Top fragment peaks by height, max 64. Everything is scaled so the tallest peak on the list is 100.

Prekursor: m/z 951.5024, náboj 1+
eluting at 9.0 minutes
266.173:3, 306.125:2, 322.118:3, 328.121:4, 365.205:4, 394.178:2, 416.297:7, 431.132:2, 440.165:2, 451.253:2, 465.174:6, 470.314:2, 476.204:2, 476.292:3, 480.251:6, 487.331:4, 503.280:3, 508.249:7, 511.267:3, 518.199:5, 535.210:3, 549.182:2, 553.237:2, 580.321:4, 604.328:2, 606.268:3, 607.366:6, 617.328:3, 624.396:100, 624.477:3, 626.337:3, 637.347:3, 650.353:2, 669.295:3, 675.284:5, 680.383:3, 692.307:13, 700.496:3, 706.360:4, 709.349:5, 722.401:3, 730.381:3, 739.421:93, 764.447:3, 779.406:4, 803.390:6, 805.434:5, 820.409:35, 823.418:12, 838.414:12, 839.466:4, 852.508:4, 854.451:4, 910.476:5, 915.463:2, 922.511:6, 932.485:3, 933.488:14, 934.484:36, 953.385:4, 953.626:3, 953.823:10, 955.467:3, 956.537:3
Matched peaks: y3 +RKI at 416.297, y4 +A at 487.331, y5 +H at 624.396, y6 +D at 739.421, y7 +D at 854.451, b3 +PDD at 328.121, b4 +H at 465.174, b6 +AR at 692.307, b7 +K at 820.409, y4-NH3 at 470.314, y5-NH3 at 607.366, y6-NH3 at 722.401, b5-H2O at 518.199, b6-NH3 at 675.284, b7-NH3 at 803.390, precursor-H2O at 933.488, precursor-NH3 at 934.484, internal HAR at 365.205
Interpretation: PDDHARKI
How sure: high
Not ruled out: n/a
Elemental formula: C40H66N14O13; Share of listed intensity explained: 67%; Bond coverage: 7 of 7; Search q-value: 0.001; Source protein: Tetratricopeptide repeat protein 17 (TTC17, Q96AE7); Location: 581-588; Order not shown by the fragments: none

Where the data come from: Organism(s): Homo sapiens. Sample conditions: material: pancreatic islets; clinical group: non-diabetic donor; treatment: none (untreated); extract: HLA class I-bound peptides (W6/32 immunoprecipitation). No protease step here; the peptides were measured undigested. Instrument for these spectra: timsTOF SCP.